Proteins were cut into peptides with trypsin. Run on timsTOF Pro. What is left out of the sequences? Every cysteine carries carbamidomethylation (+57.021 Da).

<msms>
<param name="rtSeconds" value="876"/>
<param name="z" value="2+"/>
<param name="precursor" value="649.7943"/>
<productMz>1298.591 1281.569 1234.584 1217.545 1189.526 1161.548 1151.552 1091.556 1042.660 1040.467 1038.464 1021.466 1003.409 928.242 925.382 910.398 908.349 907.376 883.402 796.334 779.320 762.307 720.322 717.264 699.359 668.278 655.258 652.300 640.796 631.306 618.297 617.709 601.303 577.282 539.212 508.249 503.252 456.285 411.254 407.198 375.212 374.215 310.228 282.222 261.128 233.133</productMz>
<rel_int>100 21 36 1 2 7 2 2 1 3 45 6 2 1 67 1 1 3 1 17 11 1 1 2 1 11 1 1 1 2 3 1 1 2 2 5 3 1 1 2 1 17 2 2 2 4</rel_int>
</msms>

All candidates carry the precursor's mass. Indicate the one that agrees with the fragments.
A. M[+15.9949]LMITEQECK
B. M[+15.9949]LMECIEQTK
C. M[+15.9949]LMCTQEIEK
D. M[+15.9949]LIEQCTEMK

Chosen: D (M[+15.9949]LIEQCTEMK).

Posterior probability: 99%
Peak assignments: a2 = 233.13, b2 = 261.13, b3 = 374.22, y3 = 407.20, b4 = 503.25, y4 = 508.25, b5 = 631.31, p-H2O++ = 640.80, y5 = 668.28, y6-NH3 = 779.32, y6 = 796.33, y7-H2O = 907.38, y7-NH3 = 908.35, y7 = 925.38, y8 = 1038.46, y9 = 1151.55, p = 1298.59